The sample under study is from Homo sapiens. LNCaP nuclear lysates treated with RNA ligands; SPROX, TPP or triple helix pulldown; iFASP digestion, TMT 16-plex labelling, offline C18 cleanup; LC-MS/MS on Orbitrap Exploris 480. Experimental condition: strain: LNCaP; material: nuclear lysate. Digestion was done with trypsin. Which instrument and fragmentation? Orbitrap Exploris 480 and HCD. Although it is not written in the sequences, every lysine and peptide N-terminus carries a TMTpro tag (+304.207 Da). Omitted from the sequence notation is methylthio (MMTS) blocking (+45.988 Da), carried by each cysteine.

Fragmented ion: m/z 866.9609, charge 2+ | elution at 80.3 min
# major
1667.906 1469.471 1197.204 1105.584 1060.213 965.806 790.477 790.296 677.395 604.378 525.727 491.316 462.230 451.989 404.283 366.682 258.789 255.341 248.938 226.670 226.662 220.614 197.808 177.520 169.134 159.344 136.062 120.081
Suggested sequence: VSWLGEEPVAGVW
Probability: 70%
Other possibilities: none close
Observed mass: 1731.907 Da
Assignments: 677.395 b3, 404.283 b1, 790.477 b4, 491.316 b2, 1105.584 b7